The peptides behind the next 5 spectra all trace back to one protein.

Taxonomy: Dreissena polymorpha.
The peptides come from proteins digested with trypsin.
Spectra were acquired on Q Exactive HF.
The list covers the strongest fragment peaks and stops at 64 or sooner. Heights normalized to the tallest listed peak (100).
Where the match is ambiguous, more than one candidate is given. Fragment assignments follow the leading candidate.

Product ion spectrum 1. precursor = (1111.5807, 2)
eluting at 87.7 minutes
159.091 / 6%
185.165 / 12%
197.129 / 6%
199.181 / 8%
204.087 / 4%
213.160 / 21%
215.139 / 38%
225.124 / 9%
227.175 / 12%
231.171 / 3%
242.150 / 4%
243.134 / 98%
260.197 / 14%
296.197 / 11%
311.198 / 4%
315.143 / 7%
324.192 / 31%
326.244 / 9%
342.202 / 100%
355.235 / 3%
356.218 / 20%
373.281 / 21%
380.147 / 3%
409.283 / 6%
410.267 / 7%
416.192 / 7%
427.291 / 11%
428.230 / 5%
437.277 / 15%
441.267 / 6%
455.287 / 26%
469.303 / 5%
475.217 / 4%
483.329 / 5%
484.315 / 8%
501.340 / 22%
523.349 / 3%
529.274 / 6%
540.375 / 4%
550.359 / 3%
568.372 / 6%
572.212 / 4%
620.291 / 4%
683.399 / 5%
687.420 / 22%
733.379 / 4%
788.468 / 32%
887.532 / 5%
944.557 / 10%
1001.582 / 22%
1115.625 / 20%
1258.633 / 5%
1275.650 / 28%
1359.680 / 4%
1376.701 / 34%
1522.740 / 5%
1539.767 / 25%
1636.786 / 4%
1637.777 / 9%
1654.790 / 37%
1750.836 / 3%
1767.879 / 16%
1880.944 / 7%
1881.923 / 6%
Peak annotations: {"260.197": "y2", "373.281": "y3", "501.340": "y4", "687.420": "y5", "788.468": "y6", "887.532": "y7", "944.557": "y8", "1001.582": "y9", "1115.625": "y10", "1275.650": "y11", "1376.701": "y12", "1539.767": "y13", "1654.790": "y14", "1767.879": "y15", "1880.944": "y16", "243.134": "b2", "342.202": "b3", "455.287": "b4", "568.372": "b5", "683.399": "b6", "483.329": "y4-H2O", "484.315": "y4-NH3", "1258.633": "y11-NH3", "1359.680": "y12-NH3", "1522.740": "y13-NH3", "1636.786": "y14-H2O", "1637.777": "y14-NH3", "1750.836": "y15-NH3", "225.124": "b2-H2O", "324.192": "b3-H2O", "437.277": "b4-H2O", "550.359": "b5-H2O", "215.139": "a2", "427.291": "a4", "540.375": "a5", "185.165": "LV-CO internal", "199.181": "LL-CO internal", "213.160": "LV internal", "227.175": "LL internal", "242.150": "QL internal", "315.143": "WQ internal", "326.244": "LVL internal", "355.235": "QLL internal", "380.147": "DYT internal", "416.192": "TWQ internal", "428.230": "WQL internal", "529.274": "TWQL internal", "159.091": "Imm-W"}
ID: ELVLLDYTC[+57.0215]NGGVTWQLLK
Match probability: 99%
Lower-ranked matches: none

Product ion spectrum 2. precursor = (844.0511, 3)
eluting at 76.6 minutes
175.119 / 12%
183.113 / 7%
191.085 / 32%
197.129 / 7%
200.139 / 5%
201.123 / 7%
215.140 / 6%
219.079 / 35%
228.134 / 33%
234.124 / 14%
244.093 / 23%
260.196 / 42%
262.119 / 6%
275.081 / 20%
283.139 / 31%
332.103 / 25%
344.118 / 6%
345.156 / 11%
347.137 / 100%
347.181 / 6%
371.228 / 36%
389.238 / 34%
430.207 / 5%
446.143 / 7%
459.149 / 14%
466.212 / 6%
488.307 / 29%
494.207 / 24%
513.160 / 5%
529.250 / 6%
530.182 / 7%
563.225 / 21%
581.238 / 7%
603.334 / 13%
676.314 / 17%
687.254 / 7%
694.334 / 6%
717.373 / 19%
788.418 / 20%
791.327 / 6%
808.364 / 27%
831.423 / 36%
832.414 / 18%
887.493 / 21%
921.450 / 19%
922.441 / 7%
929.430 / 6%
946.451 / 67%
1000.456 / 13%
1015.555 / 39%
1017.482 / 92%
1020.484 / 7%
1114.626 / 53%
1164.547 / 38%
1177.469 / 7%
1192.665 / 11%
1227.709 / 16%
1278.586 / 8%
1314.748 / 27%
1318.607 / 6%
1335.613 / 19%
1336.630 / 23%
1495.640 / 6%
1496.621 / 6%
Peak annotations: {"260.196": "y2", "389.238": "y3", "488.307": "y4", "603.334": "y5", "717.373": "y6", "831.423": "y7", "946.451": "y8", "1017.482": "y9", "1164.547": "y10", "1278.586": "y11", "1335.613": "y12", "1495.640": "y13", "219.079": "b2", "347.137": "b3", "494.207": "b4", "581.238": "b5", "808.364": "b7", "921.450": "b8", "371.228": "y3-H2O", "929.430": "y8-NH3", "1000.456": "y9-NH3", "283.139": "b3-CH4SO", "430.207": "b4-CH4SO", "563.225": "b5-H2O", "676.314": "b6-H2O", "791.327": "b7-NH3", "1496.621": "b13-NH3", "191.085": "a2", "466.212": "a4", "183.113": "SL-H2O internal", "200.139": "LN-CO internal", "201.123": "SL internal", "228.134": "LN internal", "234.124": "NF-CO internal", "262.119": "NF internal", "275.081": "NC[+57.0215] internal", "332.103": "NC[+57.0215]G internal", "344.118": "DNN internal", "446.143": "NC[+57.0215]GN internal", "459.149": "DNND internal"}
ID: M[+15.9949]AQFSLNLNC[+57.0215]GNFADNNDVELK
Match probability: 99%
Lower-ranked matches: none

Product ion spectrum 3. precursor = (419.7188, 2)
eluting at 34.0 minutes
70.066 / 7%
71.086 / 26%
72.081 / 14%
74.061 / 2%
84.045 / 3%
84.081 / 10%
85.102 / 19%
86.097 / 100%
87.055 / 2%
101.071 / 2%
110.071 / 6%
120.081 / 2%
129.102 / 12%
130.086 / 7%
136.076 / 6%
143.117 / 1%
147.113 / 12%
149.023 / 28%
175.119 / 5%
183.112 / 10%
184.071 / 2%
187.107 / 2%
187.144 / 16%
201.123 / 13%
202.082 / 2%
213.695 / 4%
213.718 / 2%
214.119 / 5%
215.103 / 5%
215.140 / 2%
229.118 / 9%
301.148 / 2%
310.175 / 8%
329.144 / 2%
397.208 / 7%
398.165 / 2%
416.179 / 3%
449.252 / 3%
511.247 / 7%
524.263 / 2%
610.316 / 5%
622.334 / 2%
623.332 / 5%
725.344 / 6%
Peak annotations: {"147.113": "y1", "310.175": "y2", "397.208": "y3", "511.247": "y4", "610.316": "y5", "725.344": "y6", "229.118": "b2", "129.102": "y1-H2O", "130.086": "y1-NH3", "201.123": "a2", "184.071": "NS-H2O internal", "187.107": "DV-CO internal", "202.082": "NS internal", "214.119": "VN internal", "215.103": "DV internal", "301.148": "VNS internal", "329.144": "DVN internal", "416.179": "DVNS internal", "72.081": "Imm-V", "84.081": "Imm-K-NH3", "86.097": "Imm-L/I", "87.055": "Imm-N", "136.076": "Imm-Y"}
ID: LDVNSYK
Match probability: 99%
Lower-ranked matches: none

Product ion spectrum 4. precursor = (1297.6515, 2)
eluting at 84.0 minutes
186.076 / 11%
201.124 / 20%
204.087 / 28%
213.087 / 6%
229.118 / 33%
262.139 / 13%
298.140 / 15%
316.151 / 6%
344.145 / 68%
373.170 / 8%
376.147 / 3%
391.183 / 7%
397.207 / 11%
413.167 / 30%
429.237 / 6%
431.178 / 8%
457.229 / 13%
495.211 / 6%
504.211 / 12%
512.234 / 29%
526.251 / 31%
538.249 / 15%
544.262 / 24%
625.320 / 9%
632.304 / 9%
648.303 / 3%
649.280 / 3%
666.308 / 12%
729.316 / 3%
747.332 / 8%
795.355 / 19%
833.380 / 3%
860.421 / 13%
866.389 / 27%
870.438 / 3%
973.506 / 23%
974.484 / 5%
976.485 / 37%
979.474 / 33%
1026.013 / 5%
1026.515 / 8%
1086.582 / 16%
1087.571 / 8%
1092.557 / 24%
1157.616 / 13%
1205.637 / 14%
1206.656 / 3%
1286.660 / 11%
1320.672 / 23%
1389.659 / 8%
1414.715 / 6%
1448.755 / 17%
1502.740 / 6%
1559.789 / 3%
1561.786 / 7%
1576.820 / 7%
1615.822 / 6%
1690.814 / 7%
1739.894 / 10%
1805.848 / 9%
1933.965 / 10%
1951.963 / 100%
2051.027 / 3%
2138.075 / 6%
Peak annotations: {"262.139": "y2", "391.183": "y3", "538.249": "y4", "666.308": "y5", "795.355": "y6", "866.389": "y7", "979.474": "y8", "1092.557": "y9", "1205.637": "y10", "1320.672": "y11", "1448.755": "y12", "1576.820": "y13", "1739.894": "y14", "870.438": "y14^2+", "1951.963": "y16", "976.485": "y16^2+", "2051.027": "y17", "1026.013": "y17^2+", "2138.075": "y18", "229.118": "b2", "344.145": "b3", "457.229": "b4", "544.262": "b5", "1389.659": "b12", "1502.740": "b13", "1615.822": "b14", "373.170": "y3-H2O", "648.303": "y5-H2O", "649.280": "y5-NH3", "1559.789": "y13-NH3", "1933.965": "y16-H2O", "526.251": "b5-H2O", "625.320": "b6-H2O", "201.124": "a2", "316.151": "a3", "429.237": "a4", "213.087": "PD internal", "376.147": "PDY internal", "504.211": "PDYQ internal", "632.304": "PDYQK internal", "747.332": "PDYQKD internal", "1026.515": "y17^2+ iso1"}
ID: DLDLSVPDYQKDIILAEQFEDK
Match probability: 99%
Lower-ranked matches: none

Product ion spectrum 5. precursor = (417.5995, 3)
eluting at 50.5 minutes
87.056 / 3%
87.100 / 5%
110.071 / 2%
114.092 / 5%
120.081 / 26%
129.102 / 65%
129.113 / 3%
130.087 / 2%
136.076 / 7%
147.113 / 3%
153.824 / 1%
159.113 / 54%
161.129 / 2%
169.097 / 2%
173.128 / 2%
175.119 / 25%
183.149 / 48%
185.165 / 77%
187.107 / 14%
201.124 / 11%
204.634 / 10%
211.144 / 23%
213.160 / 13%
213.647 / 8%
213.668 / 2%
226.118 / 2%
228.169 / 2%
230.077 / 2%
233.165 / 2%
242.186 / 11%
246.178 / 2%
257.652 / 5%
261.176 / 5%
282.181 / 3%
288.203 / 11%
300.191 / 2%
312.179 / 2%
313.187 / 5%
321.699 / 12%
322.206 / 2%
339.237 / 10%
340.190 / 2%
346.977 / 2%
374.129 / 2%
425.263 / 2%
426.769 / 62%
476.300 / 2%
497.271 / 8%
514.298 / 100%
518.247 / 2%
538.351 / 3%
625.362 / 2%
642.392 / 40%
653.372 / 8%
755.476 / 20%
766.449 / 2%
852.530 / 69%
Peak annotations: {"175.119": "y1", "514.298": "y4", "257.652": "y4^2+", "642.392": "y5", "321.699": "y5^2+", "755.476": "y6", "852.530": "y7", "426.769": "y7^2+", "476.300": "y8^2+", "213.160": "b2", "300.191": "b3", "497.271": "y4-NH3", "625.362": "y5-NH3", "313.187": "y5-NH3^2+", "282.181": "b3-H2O", "185.165": "a2", "159.113": "VS-CO internal", "169.097": "VS-H2O internal", "183.149": "PL-CO internal", "187.107": "VS internal", "211.144": "PL internal", "242.186": "LK internal", "339.237": "PLK internal", "129.113": "Imm-R"}
ID: LVSVPLKPIER
Match probability: 99%
Lower-ranked matches: none

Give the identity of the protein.
Reelin (DPMN_004902, A0A9D4RW06).

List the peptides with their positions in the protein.
DLDLSVPDYQKDIILAEQFEDK (515-536), LDVNSYK (624-630), LVSVPLKPIER (634-644), MAQFSLNLNCGNFADNNDVELK (687-708), ELVLLDYTCNGGVTWQLLK (907-925).

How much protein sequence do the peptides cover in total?
Together they cover 81 out of 1178 residues (7%).